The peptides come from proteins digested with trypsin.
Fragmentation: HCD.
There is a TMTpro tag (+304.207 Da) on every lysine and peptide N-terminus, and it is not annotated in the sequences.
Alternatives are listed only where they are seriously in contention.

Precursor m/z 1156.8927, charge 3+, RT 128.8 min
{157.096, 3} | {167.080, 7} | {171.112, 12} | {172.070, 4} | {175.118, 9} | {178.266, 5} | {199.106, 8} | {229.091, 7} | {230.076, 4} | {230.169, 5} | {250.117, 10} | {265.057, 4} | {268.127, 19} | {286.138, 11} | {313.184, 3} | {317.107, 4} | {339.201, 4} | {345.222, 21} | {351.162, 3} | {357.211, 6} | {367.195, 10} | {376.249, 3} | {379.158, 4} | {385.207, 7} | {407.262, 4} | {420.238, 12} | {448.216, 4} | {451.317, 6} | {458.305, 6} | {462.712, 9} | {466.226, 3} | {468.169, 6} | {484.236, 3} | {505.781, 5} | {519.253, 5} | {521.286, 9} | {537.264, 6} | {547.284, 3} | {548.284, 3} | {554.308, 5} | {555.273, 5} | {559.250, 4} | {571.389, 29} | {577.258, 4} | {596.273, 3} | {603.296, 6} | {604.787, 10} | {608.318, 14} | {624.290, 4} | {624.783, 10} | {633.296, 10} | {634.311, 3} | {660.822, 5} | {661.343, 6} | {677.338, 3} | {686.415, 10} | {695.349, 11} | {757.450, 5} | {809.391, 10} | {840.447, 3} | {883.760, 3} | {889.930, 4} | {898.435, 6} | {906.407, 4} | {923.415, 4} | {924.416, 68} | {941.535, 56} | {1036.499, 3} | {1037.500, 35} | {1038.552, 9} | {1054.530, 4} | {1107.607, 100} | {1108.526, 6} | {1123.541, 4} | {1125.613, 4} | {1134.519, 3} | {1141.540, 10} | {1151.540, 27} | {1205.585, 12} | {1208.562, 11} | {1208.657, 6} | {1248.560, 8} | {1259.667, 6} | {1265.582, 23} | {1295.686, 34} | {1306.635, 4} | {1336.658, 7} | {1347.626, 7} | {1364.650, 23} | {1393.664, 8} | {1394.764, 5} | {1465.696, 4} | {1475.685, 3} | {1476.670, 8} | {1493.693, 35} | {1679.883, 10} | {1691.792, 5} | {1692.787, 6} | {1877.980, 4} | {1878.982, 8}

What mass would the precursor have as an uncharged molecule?
3467.656 Da, where the mass equals 3 times (m/z − 1.00728).

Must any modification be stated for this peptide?
Yes, list phosphorylation on S22.

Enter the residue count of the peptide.
Length: 31 residues.

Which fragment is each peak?
* 175.118 = y1 +R
* 345.222 = y3 +GL
* 458.305 = y4 +L
* 571.389 = y5 +L
* 686.415 = y6 +D
* 757.450 = y7 +A
* 941.535 = y9 +PS
* 1108.526 = y10 +S[Phospho]
* 1205.585 = y11 +P
* 603.296 = y11²⁺
* 1306.635 = y12 +T
* 1393.664 = y13 +S
* 420.238 = b1 +D
* 521.286 = b2 +T
* 608.318 = b3 +S
* 695.349 = b4 +S
* 809.391 = b5 +N
* 924.416 = b6 +D
* 1037.500 = b7 +I
* 1151.540 = b8 +N
* 1208.562 = b9 +G
* 1265.582 = b10 +G
* 1364.650 = b11 +V
* 1493.693 = b12 +E
* 1691.792 = b14 +PT
* 505.781 = y10-H3PO4²⁺
* 1107.607 = y11-H3PO4
* 554.308 = y11-H3PO4²⁺
* 1208.657 = y12-H3PO4
* 1295.686 = y13-H3PO4
* 1394.764 = y14-H3PO4
* 1679.883 = y17-H3PO4
* 840.447 = y17-H3PO4²⁺
* 1877.980 = y19-H3PO4
* 677.338 = b4-H2O
* 906.407 = b6-H2O
* 1134.519 = b8-NH3
* 1248.560 = b10-NH3
* 1347.626 = b11-NH3
* 1475.685 = b12-H2O
* 1476.670 = b12-NH3
* 1123.541 = a8
* 1336.658 = a11
* 1465.696 = a12
* 157.096 = int. GV
* 171.112 = int. LG
* 172.070 = int. NG
* 199.106 = int. PT
* 229.091 = int. NGG
* 230.076 = int. ND
* 265.057 = int. PS[Phospho]
* 268.127 = int. GVE-H2O
* 286.138 = int. GVE
* 317.107 = int. SND
* 385.207 = int. PSTV
* 484.236 = int. PTPST
* 1692.787 = b14 13C
* 1878.982 = y19-H3PO4 13C

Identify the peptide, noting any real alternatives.
DTSSNDINGGVEPTPSTVSTPS[Phospho]PSADLLGLR
Certainty: 99%

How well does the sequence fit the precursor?
The mass error is -1.9 ppm, as the calculated m/z is 1156.8949.

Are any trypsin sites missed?
It has none.

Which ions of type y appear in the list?
y1, y3, y4, y5, y6, y7, y9, y10, y11, y12 and y13.

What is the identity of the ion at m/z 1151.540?
Peak at m/z 1151.540, assigned b8: the first 8 residues (DTSSNDIN), charge 1+.